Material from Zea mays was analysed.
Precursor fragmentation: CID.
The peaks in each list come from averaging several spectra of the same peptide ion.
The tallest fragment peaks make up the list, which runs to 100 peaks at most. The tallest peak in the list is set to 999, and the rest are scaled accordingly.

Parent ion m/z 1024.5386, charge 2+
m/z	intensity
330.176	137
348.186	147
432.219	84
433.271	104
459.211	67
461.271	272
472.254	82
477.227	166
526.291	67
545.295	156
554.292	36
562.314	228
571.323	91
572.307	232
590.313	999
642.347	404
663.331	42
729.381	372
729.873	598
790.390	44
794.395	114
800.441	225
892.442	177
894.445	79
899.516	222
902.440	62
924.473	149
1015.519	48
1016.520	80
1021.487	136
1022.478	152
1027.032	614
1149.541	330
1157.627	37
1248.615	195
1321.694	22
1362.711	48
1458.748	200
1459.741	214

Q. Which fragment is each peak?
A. 432.219: y3; 545.295: y4; 642.347: y5; 729.381: y6; 892.442: y7; 1021.487: y8; 1149.541: y9; 1248.615: y10; 1458.748: y12; 729.873: y12 2+; 794.395: y13 2+; 924.473: y15 2+; 348.186: b3; 461.271: b4; 590.313: b5; 800.441: b7; 899.516: b8; 330.176: b3-H2O; 572.307: b5-H2O; 433.271: a4; 562.314: a5; 1015.519: precursor-H2O 2+; 477.227: int SFLE; 1022.478: y8 isotope; 1459.741: y12 isotope

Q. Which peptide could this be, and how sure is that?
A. LSFLEPIVQEYSPLQER (very strong)

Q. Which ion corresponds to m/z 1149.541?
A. mz=1149.541; ion=y9; description=the last 9 residues (QEYSPLQER), charge 1+

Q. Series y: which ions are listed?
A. y3, y4, y5, y6, y7, y8, y9, y10, y12, y13 and y15.

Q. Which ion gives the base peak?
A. The ion b5 gives the peak at m/z 590.313; it corresponds to the first 5 residues (LSFLE), charge 1+.

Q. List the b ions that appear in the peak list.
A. b3, b4, b5, b7 and b8.